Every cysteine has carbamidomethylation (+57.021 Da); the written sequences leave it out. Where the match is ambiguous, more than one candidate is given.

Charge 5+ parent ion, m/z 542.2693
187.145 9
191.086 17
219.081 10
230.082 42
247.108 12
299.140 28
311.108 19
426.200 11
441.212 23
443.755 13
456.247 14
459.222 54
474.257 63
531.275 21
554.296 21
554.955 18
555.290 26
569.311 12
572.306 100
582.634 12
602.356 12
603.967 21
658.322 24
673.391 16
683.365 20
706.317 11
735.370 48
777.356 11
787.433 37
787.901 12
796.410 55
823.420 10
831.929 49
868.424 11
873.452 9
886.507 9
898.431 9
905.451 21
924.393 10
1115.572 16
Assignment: KN[Deamidated]GGTLYYM[Oxidation]APEHLNDVNAKPTEK [0.95]
Bond coverage: 13 of 23 | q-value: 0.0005 | Protein match: Receptor-interacting serine/threonine-protein kinase 1 (RIPK1, Q13546) | Organism: Homo sapiens | Residues whose order the peaks leave open: K1-T5, P11-E12, H13-L14, N15-D16, P21-K24
Fragment ions:
int. M[Oxidation]A-CO 191.086
int. M[Oxidation]A 219.081
int. YM[Oxidation] 311.108
b5-H2O 441.212
y8++ 443.755
y4-H2O 456.247
b5 459.222
y4 474.257
y14+++ 531.275
b6-H2O 554.296
y15+++ 554.955
y15+++ M+1 555.290
b6 572.306
y5 602.356
y16+++ 603.967
y17+++ 658.322
y6 673.391
y12++ 683.365
int. PEHLND 706.317
b7 735.370
y7 787.433
y14-NH3++ 787.901
y14++ 796.410
y15-NH3++ 823.420
y15++ 831.929
y16-CH4SO++ 873.452
y8 886.507
b8 898.431
y16++ 905.451
y10 1115.572

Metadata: The analysed material came from Homo sapiens. The study asks how tyrosine phosphorylation of RIPK1 regulates TNF-induced cell death and inflammation. For the proteomics part, Flag-tagged human RIPK1 was overexpressed in HEK293T cells and immunoprecipitated to identify associated proteins, including candidate kinases, by LC-MS/MS of excised gel bands. Conditions of this sample: strain: HEK293T; material: cells; genotype: overexpression of Flag-tagged human RIPK1; treatment: anti-Flag pull-down of Flag-RIPK1; extract: anti-Flag immunoprecipitate, in-gel tryptic digest. Proteins were proteolysed with trypsin. Fragmentation was carried out by HCD, with Orbitrap Fusion as the instrument.